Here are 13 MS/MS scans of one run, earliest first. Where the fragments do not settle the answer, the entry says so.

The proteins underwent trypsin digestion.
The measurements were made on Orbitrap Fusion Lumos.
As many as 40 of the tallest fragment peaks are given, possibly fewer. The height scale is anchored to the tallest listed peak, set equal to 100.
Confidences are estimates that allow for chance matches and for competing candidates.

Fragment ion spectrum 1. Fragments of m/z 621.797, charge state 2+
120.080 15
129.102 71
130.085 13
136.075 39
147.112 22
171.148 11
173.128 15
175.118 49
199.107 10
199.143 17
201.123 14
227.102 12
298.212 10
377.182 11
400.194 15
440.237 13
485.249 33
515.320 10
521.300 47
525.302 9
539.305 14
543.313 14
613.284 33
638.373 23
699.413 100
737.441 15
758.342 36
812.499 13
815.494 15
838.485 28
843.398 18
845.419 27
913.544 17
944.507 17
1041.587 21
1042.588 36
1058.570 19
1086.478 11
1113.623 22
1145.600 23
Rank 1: RQDGSVDFYR
Conf.: 90%
Fragment matches: 120.080: Imm-F, 136.075: Imm-Y, 175.118: y1, 400.194: b3, 485.249: y3, 613.284: prec-NH3^2, 758.342: b7, 843.398: y7, 1086.478: y9

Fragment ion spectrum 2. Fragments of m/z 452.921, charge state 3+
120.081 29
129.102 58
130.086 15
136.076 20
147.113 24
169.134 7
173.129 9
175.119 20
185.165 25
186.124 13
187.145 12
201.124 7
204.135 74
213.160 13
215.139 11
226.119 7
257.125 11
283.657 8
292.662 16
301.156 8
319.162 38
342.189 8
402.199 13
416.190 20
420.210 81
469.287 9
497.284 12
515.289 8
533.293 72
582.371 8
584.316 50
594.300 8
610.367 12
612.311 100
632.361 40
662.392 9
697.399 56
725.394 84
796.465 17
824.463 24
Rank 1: KDPDRLVLSADK
Conf.: 85%
Other contenders: another sequence or form (15%)
Fragment matches: 129.102: y1-H2O, 130.086: y1-NH3, 147.113: y1, 173.129: LS-CO internal, 185.165: LV-CO internal, 201.124: LS internal, 213.160: LV internal, 226.119: b2-H2O, 402.199: y4-H2O, 420.210: y4, 533.293: y5, 584.316: a5, 594.300: b5-H2O, 612.311: b5, 632.361: y6, 697.399: a6, 725.394: b6, 796.465: a7, 824.463: b7

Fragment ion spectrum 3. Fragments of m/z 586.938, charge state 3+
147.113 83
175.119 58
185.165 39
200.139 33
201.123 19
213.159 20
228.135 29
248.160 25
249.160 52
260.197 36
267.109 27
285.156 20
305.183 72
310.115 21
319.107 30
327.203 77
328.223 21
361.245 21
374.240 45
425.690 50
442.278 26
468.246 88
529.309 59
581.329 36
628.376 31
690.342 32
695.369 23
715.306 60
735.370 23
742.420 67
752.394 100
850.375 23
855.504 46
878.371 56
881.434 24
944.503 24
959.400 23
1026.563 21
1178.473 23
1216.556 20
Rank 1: YLEHGDYEGNLYGTK
Conf.: 99%
Fragment matches: 147.113: y1, 200.139: NL-CO internal, 228.135: NL internal, 248.160: y2, 249.160: a2, 267.109: EH internal, 285.156: GNL internal, 305.183: y3, 310.115: HGD internal, 468.246: y4, 581.329: y5, 695.369: y6, 715.306: b6, 735.370: y7-NH3, 752.394: y7, 850.375: a7, 878.371: b7, 881.434: y8, 1178.473: b10, 1216.556: y11

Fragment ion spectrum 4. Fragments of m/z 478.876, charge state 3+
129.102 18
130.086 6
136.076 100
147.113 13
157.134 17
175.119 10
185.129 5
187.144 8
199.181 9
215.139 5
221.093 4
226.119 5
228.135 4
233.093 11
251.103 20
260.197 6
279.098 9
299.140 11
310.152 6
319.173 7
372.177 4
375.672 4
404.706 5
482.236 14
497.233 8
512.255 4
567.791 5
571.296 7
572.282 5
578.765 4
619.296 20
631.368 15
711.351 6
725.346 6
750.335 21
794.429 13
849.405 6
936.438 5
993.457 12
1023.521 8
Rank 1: YDYGSVMHYGSR
Conf.: 99%
Fragment matches: 136.076: Imm-Y, 175.119: y1, 221.093: YG internal, 251.103: a2, 279.098: b2, 310.152: y5^2, 319.173: y3, 375.672: y6^2, 482.236: y4, 497.233: y9^2, 578.765: y10^2, 619.296: y5, 750.335: y6, 849.405: y7, 936.438: y8, 993.457: y9

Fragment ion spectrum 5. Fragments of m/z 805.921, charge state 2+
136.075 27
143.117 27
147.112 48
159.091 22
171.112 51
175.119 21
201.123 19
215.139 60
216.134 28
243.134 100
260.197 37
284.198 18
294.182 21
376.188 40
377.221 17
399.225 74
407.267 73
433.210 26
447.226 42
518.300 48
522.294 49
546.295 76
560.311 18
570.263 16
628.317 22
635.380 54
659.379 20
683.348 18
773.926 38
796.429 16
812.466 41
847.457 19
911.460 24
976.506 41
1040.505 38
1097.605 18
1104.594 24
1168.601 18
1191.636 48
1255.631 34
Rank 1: LELSKEDLLEM(ox)FK
Conf.: 99%
Fragment matches: 147.112: y1, 215.139: a2, 243.134: b2, 294.182: y2, 377.221: y3-CH4SO, 447.226: y7-H2O^2, 570.263: y4, 628.317: y10^2, 683.348: y5, 773.926: prec-CH4SO^2, 796.429: y6, 847.457: y7-CH4SO, 911.460: y7, 976.506: y8-CH4SO, 1040.505: y8, 1104.594: y9-CH4SO, 1168.601: y9, 1191.636: y10-CH4SO, 1255.631: y10

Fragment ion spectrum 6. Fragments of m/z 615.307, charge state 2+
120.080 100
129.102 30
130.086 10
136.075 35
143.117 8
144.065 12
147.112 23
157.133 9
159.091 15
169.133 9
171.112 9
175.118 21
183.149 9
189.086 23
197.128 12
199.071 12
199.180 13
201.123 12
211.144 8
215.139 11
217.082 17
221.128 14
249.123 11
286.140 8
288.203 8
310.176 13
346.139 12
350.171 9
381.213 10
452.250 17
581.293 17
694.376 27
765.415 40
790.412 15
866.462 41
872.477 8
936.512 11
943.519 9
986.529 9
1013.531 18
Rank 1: DTFTALEAAYK
Conf.: 99%
Fragment matches: 120.080: Imm-F, 129.102: y1-H2O, 130.086: y1-NH3, 136.075: Imm-Y, 147.112: y1, 189.086: a2, 199.071: b2-H2O, 217.082: b2, 221.128: TF-CO internal, 249.123: TF internal, 310.176: y2, 346.139: b3-H2O, 350.171: TFT internal, 381.213: y3, 452.250: y4, 581.293: y5, 694.376: y6, 765.415: y7, 866.462: y8, 1013.531: y9

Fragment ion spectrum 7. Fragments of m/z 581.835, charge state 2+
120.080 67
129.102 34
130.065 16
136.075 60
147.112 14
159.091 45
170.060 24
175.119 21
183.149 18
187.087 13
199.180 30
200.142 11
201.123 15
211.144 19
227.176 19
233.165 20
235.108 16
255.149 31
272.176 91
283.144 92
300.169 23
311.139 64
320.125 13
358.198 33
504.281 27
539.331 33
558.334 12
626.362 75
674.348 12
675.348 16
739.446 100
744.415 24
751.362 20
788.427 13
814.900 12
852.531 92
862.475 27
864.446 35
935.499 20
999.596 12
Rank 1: YFIISPLGPR
Conf.: 99%
Fragment matches: 120.080: Imm-F, 136.075: Imm-Y, 175.119: y1, 183.149: PL-CO internal, 199.180: II-CO internal, 201.123: IS internal, 211.144: PL internal, 227.176: II internal, 255.149: y2-NH3, 283.144: a2, 311.139: b2, 539.331: y5, 626.362: y6, 739.446: y7, 852.531: y8, 999.596: y9

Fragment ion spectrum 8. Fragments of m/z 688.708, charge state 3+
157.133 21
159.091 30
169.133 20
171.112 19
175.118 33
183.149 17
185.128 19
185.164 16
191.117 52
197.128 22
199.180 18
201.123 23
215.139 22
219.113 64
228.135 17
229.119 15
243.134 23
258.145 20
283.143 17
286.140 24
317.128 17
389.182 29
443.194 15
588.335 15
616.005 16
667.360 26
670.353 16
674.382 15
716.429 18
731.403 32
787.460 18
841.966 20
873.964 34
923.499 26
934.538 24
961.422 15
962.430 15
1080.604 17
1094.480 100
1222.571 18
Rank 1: FAVDAVKLEDMIKSELQK
Conf.: 60%
Other contenders: another sequence or form (40%)
Fragment matches: 191.117: a2, 219.113: b2, 258.145: y2-NH3, 286.140: AVD internal, 616.005: y16^3, 667.360: y11^2, 731.403: b7, 873.964: y15^2, 923.499: y16^2

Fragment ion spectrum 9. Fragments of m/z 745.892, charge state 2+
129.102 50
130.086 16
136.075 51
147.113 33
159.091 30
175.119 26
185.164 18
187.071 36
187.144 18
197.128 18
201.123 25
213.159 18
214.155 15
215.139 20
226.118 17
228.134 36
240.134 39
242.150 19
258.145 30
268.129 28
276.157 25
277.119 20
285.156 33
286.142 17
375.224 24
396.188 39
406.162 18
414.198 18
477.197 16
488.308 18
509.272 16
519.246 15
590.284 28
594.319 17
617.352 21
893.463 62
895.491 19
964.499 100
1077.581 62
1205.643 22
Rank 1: EGVQLAFEELVEK
Conf.: 99%
Fragment matches: 129.102: y1-H2O, 130.086: y1-NH3, 147.113: y1, 185.164: LV-CO internal, 187.071: b2, 213.159: LV internal, 214.155: QL-CO internal, 228.134: VQ internal, 242.150: QL internal, 258.145: a3, 268.129: b3-H2O, 276.157: y2, 277.119: FE internal, 285.156: GVQ internal, 286.142: b3, 375.224: y3, 396.188: b4-H2O, 406.162: FEE internal, 414.198: b4, 477.197: AFEE internal, 488.308: y4, 509.272: b5-H2O, 519.246: FEEL internal, 594.319: y10-H2O^2, 617.352: y5, 893.463: y7, 964.499: y8, 1077.581: y9, 1205.643: y10

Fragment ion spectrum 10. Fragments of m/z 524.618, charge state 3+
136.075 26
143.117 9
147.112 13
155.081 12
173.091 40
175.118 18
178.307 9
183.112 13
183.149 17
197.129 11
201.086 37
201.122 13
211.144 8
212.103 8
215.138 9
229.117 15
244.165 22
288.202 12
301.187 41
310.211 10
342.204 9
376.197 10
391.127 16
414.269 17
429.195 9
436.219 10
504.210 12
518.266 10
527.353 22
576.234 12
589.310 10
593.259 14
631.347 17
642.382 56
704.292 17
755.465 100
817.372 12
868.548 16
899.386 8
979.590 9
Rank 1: AEIDM(ox)QILDLLGPK
Conf.: 99%
Fragment matches: 147.112: y1, 155.081: GP internal, 173.091: a2, 201.086: b2, 201.122: ID-CO internal, 229.117: ID internal, 244.165: y2, 301.187: y3, 342.204: ILD internal, 391.127: DM(ox)Q internal, 414.269: y4, 429.195: b4, 504.210: IDM(ox)Q internal, 527.353: y5, 576.234: b5, 642.382: y6, 704.292: b6, 755.465: y7, 817.372: b7, 868.548: y8, 979.590: y9-NH3

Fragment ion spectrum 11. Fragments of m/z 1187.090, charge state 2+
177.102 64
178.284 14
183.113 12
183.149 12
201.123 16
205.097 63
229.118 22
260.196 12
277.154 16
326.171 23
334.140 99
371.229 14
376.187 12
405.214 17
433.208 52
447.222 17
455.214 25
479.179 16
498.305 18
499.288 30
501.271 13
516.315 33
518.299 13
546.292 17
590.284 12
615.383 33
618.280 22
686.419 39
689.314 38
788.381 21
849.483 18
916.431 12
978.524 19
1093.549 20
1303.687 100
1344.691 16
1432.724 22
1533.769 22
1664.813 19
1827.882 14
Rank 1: GFEVLYMTEPIDEYAVQQLK
Conf.: 99%
Fragment matches: 177.102: a2, 201.123: EV-CO internal, 205.097: b2, 229.118: EV internal, 260.196: y2, 277.154: LY internal, 326.171: PID internal, 334.140: b3, 371.229: y3-NH3, 376.187: FEV internal, 405.214: a4, 433.208: b4, 455.214: EPID internal, 479.179: DEYA internal, 498.305: y4-H2O, 499.288: y4-NH3, 516.315: y4, 518.299: a5, 546.292: b5, 615.383: y5, 618.280: PIDEY internal, 686.419: y6, 689.314: PIDEYA internal, 849.483: y7, 978.524: y8, 1093.549: y9, 1303.687: y11, 1432.724: y12, 1533.769: y13, 1664.813: y14, 1827.882: y15

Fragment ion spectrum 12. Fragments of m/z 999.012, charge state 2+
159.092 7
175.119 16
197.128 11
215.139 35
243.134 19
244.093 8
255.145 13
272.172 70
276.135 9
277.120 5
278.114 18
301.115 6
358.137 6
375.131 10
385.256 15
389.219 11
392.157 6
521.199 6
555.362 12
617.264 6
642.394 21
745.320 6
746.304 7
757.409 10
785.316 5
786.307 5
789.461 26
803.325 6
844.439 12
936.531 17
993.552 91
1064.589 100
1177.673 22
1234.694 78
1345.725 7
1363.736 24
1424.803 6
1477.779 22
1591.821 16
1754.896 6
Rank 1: EIYNNEGLAGFFSGIIPR
Conf.: 99%
Fragment matches: 175.119: y1, 215.139: a2, 243.134: b2, 244.093: NE internal, 255.145: y2-NH3, 272.172: y2, 276.135: AGF internal, 278.114: YN internal, 301.115: NEG internal, 358.137: NNE internal, 385.256: y3, 389.219: LAGF internal, 392.157: YNN internal, 521.199: YNNE internal, 555.362: y5, 642.394: y6, 745.320: b6-H2O, 746.304: b6-NH3, 789.461: y7, 803.325: b7-NH3, 936.531: y8, 993.552: y9, 1064.589: y10, 1177.673: y11, 1234.694: y12, 1345.725: y13-H2O, 1363.736: y13, 1477.779: y14, 1591.821: y15, 1754.896: y16

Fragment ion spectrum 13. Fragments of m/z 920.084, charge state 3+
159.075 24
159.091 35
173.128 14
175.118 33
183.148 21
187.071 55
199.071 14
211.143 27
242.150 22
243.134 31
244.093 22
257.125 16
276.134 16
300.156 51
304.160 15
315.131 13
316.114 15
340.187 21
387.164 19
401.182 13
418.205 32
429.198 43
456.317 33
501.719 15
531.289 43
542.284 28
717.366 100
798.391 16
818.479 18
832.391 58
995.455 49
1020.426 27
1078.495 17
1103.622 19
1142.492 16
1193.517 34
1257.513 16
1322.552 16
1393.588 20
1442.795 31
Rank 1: DALELQQFIQDSEDMYDWLNER
Conf.: 99%
Fragment matches: 159.075: a2, 159.091: Imm-W, 175.118: y1, 187.071: b2, 242.150: LQ internal, 243.134: LE internal, 244.093: QD internal, 257.125: QQ internal, 276.134: QF internal, 300.156: b3, 304.160: y2, 401.182: y3-NH3, 418.205: y3, 429.198: b4, 531.289: y4, 542.284: b5, 717.366: y5, 798.391: b7, 832.391: y6, 995.455: y7